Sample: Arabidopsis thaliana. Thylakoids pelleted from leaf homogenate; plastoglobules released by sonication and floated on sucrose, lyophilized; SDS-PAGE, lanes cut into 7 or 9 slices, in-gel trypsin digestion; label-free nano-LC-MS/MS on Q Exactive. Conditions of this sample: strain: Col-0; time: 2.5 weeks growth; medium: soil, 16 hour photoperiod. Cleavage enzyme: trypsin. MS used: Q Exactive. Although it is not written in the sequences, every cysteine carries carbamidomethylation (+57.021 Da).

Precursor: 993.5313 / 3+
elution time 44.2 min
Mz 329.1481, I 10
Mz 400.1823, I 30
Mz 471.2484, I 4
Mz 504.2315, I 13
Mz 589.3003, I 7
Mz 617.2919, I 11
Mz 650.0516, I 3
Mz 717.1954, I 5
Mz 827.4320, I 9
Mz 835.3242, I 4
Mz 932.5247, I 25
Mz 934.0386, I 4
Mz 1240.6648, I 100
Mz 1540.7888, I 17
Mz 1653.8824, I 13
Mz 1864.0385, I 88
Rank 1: VDNAVPYQDLPIIDQHALFQLENVVK
Posterior probability: 60%
Not ruled out: something else, 40%
Matched peaks: 329.1481: b3 | 400.1823: b4 | 617.2919: internal-PYQDL | 932.5247: y16(2+) | 1240.6648: y21(2+) | 1540.7888: y13 | 1653.8824: y14 | 1864.0385: y16